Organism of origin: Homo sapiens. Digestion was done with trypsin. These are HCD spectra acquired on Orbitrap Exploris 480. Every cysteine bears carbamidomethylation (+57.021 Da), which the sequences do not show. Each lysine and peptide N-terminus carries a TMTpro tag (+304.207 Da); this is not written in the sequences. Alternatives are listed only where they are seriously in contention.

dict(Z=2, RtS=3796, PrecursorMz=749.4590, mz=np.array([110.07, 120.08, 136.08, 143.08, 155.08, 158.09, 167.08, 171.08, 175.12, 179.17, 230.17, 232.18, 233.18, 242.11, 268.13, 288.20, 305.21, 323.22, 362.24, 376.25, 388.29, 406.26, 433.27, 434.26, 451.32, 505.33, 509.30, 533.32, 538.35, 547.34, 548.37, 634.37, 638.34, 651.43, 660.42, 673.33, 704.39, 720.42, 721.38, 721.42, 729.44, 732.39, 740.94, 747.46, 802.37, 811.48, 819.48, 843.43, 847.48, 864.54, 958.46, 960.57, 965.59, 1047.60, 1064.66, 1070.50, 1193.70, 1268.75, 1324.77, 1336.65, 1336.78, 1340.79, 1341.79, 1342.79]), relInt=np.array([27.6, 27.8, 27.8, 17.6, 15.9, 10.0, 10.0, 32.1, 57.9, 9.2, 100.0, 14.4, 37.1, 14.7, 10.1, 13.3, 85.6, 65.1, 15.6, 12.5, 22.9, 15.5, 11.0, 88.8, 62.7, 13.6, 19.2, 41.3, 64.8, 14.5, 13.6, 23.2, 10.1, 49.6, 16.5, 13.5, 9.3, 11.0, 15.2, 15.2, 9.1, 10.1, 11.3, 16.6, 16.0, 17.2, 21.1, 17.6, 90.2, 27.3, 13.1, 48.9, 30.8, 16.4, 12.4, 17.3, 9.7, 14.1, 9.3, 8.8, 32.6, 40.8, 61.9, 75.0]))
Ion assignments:
451.32	y1+ +K
538.35	y2+ +S
651.43	y3+ +I
864.54	y5+ +NV
965.59	y6+ +T
1064.66	y7+ +V
434.26	b1+ +E
533.32	b2+ +V
634.37	b3+ +T
847.48	b5+ +NV
960.57	b6+ +I
1047.60	b7+ +S
406.26	a1+
505.33	a2+
819.48	a5+
740.94	precursor-NH3++
305.21	cleaved tag
Interpretation: EVTNVISK [0.95]
Calculated monoisotopic mass: 1496.9059 Da; Bond coverage: 6 of 7; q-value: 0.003; Protein match: Myosin light chain kinase, smooth muscle (MYLK, Q15746); Residues: 274-281; Neutral mass: 1496.903 Da